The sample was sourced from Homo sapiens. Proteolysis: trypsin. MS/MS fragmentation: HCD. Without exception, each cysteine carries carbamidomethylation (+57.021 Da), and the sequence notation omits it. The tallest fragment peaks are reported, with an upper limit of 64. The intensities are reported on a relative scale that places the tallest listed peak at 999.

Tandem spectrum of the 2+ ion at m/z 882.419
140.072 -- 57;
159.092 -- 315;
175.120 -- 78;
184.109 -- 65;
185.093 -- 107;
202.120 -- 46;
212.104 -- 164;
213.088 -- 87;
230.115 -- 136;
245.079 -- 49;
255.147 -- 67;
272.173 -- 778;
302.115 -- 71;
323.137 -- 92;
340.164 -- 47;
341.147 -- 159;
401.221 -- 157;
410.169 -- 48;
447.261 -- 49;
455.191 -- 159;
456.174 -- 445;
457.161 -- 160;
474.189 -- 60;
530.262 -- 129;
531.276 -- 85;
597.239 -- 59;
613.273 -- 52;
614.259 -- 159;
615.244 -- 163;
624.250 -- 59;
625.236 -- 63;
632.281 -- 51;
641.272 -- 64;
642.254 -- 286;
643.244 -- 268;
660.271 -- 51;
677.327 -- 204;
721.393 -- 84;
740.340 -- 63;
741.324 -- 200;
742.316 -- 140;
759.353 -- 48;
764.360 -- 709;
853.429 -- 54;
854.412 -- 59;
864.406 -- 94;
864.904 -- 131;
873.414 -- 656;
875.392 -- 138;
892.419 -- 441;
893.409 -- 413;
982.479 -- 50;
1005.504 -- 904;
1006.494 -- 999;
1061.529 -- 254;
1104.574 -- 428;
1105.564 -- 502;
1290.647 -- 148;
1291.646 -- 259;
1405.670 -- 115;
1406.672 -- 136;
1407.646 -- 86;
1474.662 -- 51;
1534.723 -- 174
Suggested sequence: QTQDWVLQ(+0.98)SFEEPR (toss-up); or QTQ(+0.98)DWVLQSFEEPR (long shot)
Protein: Cingulin (CGN, Q9P2M7); Position in protein: 268-281; Organism: Homo sapiens; Precursor neutral mass: 1762.823 Da
Peak labels for the leading candidate: 159.092 = Imm-W, 175.120 = y1, 202.120 = a2, 212.104 = b2-H2O, 213.088 = b2-NH3, 230.115 = b2, 255.147 = y2-NH3, 272.173 = y2, 302.115 = int DW, 340.164 = b3-H2O, 341.147 = b3-NH3, 401.221 = y3, 455.191 = b4-H2O, 456.174 = b4-NH3, 530.262 = y4, 641.272 = b5-H2O, 642.254 = b5-NH3, 677.327 = y5, 740.340 = b6-H2O, 741.324 = b6-NH3, 759.353 = y12-NH3(2+), 764.360 = y6, 853.429 = b7-H2O, 854.412 = b7-NH3, 873.414 = precursor-H2O(2+), 875.392 = y7-H2O, 893.409 = y7, 982.479 = b8-H2O, 1006.494 = y8, 1105.564 = y9, 1291.646 = y10, 1406.672 = y11, 1474.662 = b12-H2O, 1534.723 = y12